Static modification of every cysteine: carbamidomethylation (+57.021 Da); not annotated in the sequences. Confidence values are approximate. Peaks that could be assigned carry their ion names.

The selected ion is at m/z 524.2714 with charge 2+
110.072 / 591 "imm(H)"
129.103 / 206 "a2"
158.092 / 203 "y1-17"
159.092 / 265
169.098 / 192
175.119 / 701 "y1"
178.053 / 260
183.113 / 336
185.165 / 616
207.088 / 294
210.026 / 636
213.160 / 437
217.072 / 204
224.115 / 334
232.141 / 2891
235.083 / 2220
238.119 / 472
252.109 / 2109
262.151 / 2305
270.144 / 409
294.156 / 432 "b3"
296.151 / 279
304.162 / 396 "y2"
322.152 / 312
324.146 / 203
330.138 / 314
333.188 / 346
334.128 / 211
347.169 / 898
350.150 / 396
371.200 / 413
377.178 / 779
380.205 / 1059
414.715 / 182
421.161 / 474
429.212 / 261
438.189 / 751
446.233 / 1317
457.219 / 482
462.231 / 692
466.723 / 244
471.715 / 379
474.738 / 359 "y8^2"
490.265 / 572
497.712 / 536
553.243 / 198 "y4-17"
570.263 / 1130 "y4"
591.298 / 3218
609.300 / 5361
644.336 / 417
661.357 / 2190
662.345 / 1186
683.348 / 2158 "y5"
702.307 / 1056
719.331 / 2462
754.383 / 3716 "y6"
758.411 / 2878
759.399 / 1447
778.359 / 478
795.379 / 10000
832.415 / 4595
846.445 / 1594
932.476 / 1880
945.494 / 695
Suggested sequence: VGHALHEER (confidence 99%)
Modified residues: none
Elemental formula: C44H70N16O14
Theoretical neutral mass: 1046.5257 Da
Bonds covered: 6 of 8
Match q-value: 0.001
Precursor neutral mass: 1046.528 Da
Cleavage: one end was not made by the enzyme

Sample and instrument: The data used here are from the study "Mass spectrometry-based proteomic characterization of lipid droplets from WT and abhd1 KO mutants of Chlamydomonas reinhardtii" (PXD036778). Origin (species): Chlamydomonas reinhardtii. Sample details: material: isolated lipid droplets; treatment: nitrogen starvation; genotype: wild type. enzyme=trypsin. Measured on Q Exactive HF.